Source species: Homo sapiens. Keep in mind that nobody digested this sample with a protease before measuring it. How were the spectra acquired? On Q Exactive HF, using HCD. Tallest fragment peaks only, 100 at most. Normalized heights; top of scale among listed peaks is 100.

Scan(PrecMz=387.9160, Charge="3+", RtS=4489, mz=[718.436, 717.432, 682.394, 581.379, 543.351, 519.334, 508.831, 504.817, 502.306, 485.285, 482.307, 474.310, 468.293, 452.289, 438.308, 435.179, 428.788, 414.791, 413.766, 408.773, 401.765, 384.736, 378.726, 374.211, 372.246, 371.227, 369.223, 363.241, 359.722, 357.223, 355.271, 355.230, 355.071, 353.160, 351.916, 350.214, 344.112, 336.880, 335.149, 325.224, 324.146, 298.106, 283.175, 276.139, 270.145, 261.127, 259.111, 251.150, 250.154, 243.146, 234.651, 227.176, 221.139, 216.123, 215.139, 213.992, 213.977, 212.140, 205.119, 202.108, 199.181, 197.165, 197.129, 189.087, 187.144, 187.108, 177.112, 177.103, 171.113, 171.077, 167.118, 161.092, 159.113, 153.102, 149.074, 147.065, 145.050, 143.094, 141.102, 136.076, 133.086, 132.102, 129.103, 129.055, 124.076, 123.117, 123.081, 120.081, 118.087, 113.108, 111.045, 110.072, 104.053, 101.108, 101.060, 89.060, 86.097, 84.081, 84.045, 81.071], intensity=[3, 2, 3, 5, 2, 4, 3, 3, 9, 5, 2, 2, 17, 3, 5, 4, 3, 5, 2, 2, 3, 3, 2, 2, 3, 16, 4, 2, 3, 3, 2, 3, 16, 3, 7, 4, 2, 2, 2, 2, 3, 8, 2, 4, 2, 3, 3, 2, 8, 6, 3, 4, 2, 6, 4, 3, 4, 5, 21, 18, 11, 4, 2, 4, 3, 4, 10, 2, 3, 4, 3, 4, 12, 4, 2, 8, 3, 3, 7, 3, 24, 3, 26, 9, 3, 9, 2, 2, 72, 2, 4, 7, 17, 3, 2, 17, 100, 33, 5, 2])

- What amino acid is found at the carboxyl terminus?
  V = valine.

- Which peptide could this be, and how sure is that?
  KM[Oxidation]IIKLITSV (near certain)

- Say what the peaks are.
  K-17 immonium at 84.081, L/I immonium at 86.097, a1 at 101.108, M immonium at 104.053, y1 at 118.087, y2-18 at 187.108, y2 at 205.119, b2-64 at 212.140, b4-17^2 at 243.146, b2-17 at 259.111, b2 at 276.139, b3-64 at 325.224, internal-IIK at 355.271, b6-18^2 at 363.241, b6^2 at 372.246, internal-M[Oxidation]II at 374.211, b7^2 at 428.788, b4-64 at 438.308, a4 at 474.310, b4 at 502.306